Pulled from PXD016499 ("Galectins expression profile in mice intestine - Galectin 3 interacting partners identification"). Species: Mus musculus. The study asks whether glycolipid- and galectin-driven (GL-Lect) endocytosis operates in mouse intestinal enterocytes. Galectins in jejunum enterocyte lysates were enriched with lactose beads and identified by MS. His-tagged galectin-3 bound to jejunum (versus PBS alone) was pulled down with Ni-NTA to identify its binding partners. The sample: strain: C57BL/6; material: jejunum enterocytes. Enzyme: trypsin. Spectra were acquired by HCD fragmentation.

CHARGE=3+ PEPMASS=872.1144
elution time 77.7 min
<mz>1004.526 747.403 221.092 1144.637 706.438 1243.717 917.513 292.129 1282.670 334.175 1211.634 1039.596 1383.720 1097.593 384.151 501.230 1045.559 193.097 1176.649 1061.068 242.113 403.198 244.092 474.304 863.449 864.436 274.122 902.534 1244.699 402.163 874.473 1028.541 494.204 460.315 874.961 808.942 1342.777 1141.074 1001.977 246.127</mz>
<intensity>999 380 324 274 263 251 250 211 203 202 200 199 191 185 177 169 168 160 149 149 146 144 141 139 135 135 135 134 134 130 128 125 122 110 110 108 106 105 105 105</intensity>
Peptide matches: {"GYLC[Carbamidomethyl]LPYMALQQHHLLSDVTVR": "high"}
Modified residues: carbamidomethylation on C4 | Formula: C117H184N32O32S2 | Precursor error: +0.7 ppm | Share of listed intensity explained: 38% | Bonds covered: 10 of 21 | Order not fixed by the main ion series: G1-Y2, P6-Y7, A9-Q12, L15-D18, V19-R22
Peak assignments: 193.097: a2+; 221.092: b2+; 334.175: b3+; 474.304: y4+; 494.204: b4+; 808.942: y14++; 874.473: y15++; 902.534: y8+; 1004.526: y17++; 1039.596: y9+; 1061.068: y18++; 1141.074: y19++; 1176.649: y10+